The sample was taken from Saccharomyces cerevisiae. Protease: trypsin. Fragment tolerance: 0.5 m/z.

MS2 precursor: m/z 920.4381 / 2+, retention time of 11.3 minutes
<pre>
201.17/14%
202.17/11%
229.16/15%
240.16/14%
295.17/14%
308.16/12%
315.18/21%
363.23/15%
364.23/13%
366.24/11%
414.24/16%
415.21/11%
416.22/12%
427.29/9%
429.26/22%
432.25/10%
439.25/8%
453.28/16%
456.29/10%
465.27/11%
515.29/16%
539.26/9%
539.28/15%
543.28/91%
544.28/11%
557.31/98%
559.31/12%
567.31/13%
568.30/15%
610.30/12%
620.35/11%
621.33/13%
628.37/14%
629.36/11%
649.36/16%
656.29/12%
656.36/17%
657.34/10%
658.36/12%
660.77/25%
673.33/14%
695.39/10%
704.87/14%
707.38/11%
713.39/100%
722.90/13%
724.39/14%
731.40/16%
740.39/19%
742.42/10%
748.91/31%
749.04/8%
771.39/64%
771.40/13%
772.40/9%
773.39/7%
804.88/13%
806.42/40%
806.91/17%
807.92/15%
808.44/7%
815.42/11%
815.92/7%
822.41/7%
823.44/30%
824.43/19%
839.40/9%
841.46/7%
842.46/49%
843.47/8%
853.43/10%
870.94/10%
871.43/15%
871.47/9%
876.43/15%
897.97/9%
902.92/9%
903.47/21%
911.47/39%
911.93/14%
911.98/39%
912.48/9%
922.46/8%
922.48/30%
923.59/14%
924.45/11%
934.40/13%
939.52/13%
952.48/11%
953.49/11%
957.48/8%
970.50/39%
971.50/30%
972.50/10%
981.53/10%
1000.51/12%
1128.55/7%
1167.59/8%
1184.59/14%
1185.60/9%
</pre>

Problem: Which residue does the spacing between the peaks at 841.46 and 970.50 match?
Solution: Subtraction gives 129.04, which matches the residue mass of glutamate (E) (129.04).

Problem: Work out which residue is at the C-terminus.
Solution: K, that is, lysine.

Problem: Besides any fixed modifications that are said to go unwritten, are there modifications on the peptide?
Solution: No, none.

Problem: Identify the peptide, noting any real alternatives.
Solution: VEDAQLDVEQGVGHTDK, secure

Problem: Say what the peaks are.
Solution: {"a2": 201.17, "b2": 229.16, "y3": 363.23, "b4": 415.21, "a5": 515.29, "y5-H2O": 539.28, "b5": 543.28, "b5 M+1": 544.28, "y5": 557.31, "a6": 628.37, "y12(2+)": 649.36, "y6 or b6": 656.29, "y7-H2O": 695.39, "y7": 713.39, "y14(2+)": 748.91, "b7": 771.39, "y15(2+)": 806.42, "y8": 841.46, "b8-NH3": 853.43, "y16(2+)": 870.94, "precursor-H2O(2+)": 911.47, "y9-H2O": 952.48, "y9": 970.50, "y9 M+1": 971.50, "b9-H2O": 981.53, "b11-NH3 or y11-NH3": 1167.59, "y11 or b11": 1184.59}